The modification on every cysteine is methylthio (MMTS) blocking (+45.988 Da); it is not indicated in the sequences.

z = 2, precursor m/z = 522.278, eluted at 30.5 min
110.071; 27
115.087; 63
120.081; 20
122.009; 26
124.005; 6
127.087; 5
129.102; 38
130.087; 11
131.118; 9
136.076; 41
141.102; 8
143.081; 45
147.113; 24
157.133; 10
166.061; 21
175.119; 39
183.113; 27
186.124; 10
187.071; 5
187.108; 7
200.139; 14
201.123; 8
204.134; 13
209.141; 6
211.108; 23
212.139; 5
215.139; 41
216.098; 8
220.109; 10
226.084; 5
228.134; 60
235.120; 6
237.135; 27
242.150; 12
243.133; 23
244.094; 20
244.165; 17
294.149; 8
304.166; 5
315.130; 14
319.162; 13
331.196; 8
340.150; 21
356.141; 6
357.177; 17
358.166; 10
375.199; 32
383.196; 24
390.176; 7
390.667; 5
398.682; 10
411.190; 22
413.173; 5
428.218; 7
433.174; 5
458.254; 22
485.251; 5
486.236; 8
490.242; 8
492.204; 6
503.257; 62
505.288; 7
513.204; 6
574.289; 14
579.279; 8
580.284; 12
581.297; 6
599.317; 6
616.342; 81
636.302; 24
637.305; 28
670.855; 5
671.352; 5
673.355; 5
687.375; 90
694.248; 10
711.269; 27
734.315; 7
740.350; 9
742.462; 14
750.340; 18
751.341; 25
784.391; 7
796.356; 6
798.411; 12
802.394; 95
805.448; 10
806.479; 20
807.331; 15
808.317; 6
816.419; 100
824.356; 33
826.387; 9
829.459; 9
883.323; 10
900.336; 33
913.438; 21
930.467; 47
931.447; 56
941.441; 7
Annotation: 175.119 is y1; 375.199 is y3; 503.257 is y4; 616.342 is y5; 687.375 is y6; 816.419 is y7; 930.467 is y8; 228.134 is b2; 357.177 is b3; 428.218 is b4; 485.251 is y4-H2O; 486.236 is y4-NH3; 599.317 is y5-NH3; 798.411 is y7-H2O; 913.438 is y8-NH3; 211.108 is b2-NH3; 340.150 is b3-NH3; 411.190 is b4-NH3; 200.139 is a2; 315.130 is int(NEA)
Top hit: LNEALQAER
Confidence in the match: 99%
Bonds covered: 7 of 8; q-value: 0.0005; Measured neutral mass: 1042.541 Da; Order taken from the database: A7-E8
Probable second peptide in the scan: AACNGPYDGK [z=2] - 143.081 is b2; 147.113 is y1; 204.134 is y2; 319.162 is y3; 579.279 is y5; 636.302 is y6; 750.340 is y7

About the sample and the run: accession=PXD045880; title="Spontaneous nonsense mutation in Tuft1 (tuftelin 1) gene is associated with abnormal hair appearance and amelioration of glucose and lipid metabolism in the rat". Species sampled: Rattus norvegicus. Sample details: strain: BXH6 recombinant inbred; material: liver; genotype: wild type. Proteins were cut into peptides with trypsin. Which instrument and fragmentation? Orbitrap Exploris 480 and HCD.